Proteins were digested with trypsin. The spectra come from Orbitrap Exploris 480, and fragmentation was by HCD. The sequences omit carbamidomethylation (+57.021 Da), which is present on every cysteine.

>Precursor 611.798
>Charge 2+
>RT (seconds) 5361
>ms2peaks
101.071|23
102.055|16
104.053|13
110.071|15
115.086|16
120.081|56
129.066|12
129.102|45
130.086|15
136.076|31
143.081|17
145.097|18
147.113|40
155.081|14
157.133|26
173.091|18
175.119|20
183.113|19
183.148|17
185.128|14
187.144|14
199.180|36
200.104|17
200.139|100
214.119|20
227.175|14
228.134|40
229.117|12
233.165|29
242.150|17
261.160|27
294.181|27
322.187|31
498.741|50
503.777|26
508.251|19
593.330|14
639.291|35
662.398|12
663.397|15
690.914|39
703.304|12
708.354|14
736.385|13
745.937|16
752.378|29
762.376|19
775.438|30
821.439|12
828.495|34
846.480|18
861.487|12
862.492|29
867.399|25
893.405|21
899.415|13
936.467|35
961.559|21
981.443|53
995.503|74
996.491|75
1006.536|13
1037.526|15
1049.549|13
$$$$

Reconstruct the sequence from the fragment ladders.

The precursor at m/z 611.798 with charge 2+ has a neutral mass of 1221.581 Da.

Series: y; read from: C-terminus; start: water plus a proton (19.018):
y1 175.119: +156.101 = R
y2 322.187: +147.068 = F
y(n) 508.251: +186.064 = tentatively W, or A + D, or E + G, order unknown
y(n) 639.291: +131.040 = M
y(n) 752.378: +113.087 = L/I
y(n) 867.399: +115.021 = D
y(n) 981.443: +114.044 = N
The last y ion falls 241.15 short of MH+, which corresponds to tentatively L/I + Q, order unknown

Series: b; read from: N-terminus; start: a proton (1.007):
b(n) 129.066: +128.059 = tentatively Q, or A + G, order unknown
b(n) 242.150: +113.084 = L/I

Partial sequence: [gap 128.059]LNDLM[gap 186.064]FR. I and L are not distinguished.

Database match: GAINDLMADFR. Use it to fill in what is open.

- GA: calculated 128.059, observed 128.059
- AD: calculated 186.064, observed 186.064
Calculated mass 1221.581 Da; observed 1221.581 Da.

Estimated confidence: 0.99
Fragment matches: 101.071 (a2) | 104.053 (imm(M)) | 120.081 (imm(F)) | 129.066 (b2) | 175.119 (y1) | 242.150 (b3) | 322.187 (y2) | 508.251 (y4) | 639.291 (y5) | 752.378 (y6) | 867.399 (y7) | 981.443 (y8)